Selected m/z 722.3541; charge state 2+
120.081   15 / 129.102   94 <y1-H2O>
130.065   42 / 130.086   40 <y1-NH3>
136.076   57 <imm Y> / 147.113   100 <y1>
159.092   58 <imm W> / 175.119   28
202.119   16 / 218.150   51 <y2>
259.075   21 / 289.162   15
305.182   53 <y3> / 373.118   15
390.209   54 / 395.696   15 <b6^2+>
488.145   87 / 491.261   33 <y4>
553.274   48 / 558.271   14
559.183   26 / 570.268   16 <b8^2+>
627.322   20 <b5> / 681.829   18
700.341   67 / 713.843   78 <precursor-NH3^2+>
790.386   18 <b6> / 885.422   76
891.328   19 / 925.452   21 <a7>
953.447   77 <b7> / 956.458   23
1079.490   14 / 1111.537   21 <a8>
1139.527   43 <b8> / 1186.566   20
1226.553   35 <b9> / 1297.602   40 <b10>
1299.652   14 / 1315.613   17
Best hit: RLENNYYWSAK
Est. probability: 99%
Chemical formula: C66H94N18O19
Mass error: -0.4 ppm
Organism: Drosophila melanogaster
Observed mass: 1442.694 Da
Order not fixed by the main ion series: R1-N5

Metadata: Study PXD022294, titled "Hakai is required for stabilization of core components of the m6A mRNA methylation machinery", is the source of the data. The sample derives from Drosophila melanogaster. Conditions of this sample: strain: S2R+; material: cells; genotype: control knockdown (lacZ dsRNA). The protease here was trypsin. Fragment spectra were generated by HCD and measured on Q Exactive Plus.